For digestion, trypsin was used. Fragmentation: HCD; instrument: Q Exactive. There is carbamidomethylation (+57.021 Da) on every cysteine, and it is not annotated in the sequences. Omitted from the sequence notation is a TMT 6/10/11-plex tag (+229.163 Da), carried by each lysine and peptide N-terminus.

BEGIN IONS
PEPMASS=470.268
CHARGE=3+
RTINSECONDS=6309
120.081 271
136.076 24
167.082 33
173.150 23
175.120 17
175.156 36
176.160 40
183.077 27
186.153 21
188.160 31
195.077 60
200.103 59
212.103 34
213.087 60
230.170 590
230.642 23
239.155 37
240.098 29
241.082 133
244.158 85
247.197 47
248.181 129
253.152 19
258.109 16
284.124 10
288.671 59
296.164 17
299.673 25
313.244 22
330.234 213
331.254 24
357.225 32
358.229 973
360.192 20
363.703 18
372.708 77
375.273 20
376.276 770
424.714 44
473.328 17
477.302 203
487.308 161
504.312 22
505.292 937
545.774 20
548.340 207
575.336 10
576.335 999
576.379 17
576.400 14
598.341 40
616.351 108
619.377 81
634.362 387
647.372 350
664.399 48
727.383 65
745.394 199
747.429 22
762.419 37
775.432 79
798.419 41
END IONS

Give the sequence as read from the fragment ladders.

A neutral mass of 1407.782 Da follows from the precursor at m/z 470.268 with charge 3+.

The y ladder begins at 19.018 (water plus a proton) and is read from the C-terminus:
y1 376.276: +357.258 = K(+229.16)
y3 634.362: +258.086 = tentatively E + E
y4 762.419: +128.057 = Q
MH+ exceeds the last y ion by 646.37, corresponding to a gap (residues unknown)

With a proton (1.007) as the starting point, the b ladder from the N-terminus reads:
b1 358.229: +357.222 = Q with the terminal +229.16
b3 576.335: +218.106 = tentatively A + F, order unknown
b4 647.372: +71.037 = A
b5 775.432: +128.060 = Q
Remainder from the last b ion to MH+ minus water: 615.35 = a gap (residues unknown)

Sequence with mass gaps: Q<gap 218.106>AQ<gap 258.086>K.

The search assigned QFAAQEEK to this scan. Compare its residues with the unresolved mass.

FA weighs 218.106, for the gap of 218.106.
EE weighs 258.085, for the gap of 258.086.
Peptide mass: 1407.776 Da (calculated).

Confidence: almost certain, 99%
Labelled peaks:
Imm-F	120.081
int AQ	200.103
cleaved tag	230.170
int QE-18	240.098
y2-18(2+)	244.158
int QE	258.109
a1	330.234
b1	358.229
y4-18(2+)	372.708
y1	376.276
a2	477.302
y2-18	487.308
a3	548.340
b3	576.335
y3-18	616.351
a4	619.377
y3	634.362
b4	647.372
y4-17	745.394
y4	762.419
b5	775.432